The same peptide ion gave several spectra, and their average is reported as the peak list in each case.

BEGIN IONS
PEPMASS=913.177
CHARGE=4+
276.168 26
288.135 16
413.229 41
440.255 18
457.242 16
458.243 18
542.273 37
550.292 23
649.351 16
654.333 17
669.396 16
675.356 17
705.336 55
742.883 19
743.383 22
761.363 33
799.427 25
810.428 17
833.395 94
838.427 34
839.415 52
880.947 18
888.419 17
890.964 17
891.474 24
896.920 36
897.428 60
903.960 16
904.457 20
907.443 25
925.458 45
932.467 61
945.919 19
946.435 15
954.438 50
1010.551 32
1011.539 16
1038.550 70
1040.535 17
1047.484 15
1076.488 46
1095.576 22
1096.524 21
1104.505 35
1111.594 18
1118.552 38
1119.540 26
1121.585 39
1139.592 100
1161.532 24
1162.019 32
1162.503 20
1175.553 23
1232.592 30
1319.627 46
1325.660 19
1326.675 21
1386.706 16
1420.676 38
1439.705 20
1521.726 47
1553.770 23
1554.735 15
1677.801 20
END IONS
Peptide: LYRQNYSLTWNGGW[Trp->Kynurenin]DNGVTTSNWVQYEHTR - 0.95
Modified residues: oxidation to kynurenine on W14; Chemical formula: C162H229N47O51; Calculated mass: 3648.6771 Da; Intensity explained: 62%
Ions assigned: y2 at 276.168, internal-TW at 288.135, y3 at 413.229, y4 at 542.273, b10-18^2 at 654.333, b5 at 675.356, y5 at 705.336, y12^2 at 761.363, a6 at 810.428, y6 at 833.395, b6 at 838.427, y14^2 at 839.415, b7-18 at 907.443, b7 at 925.458, y7 at 932.467, a8 at 1010.551, a8 13C at 1011.539, b8 at 1038.550, a9 at 1111.594, y8 at 1118.552, y8 13C at 1119.540, b9-18 at 1121.585, b9 at 1139.592, y9 at 1232.592, y10 at 1319.627, b10 at 1325.660, b10 13C at 1326.675, y11 at 1420.676, b11 at 1439.705, y12 at 1521.726, b13 at 1553.770, b26^2 at 1554.735, y14 at 1677.801

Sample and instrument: Taxonomy: Escherichia coli. The method of fragmentation was HCD.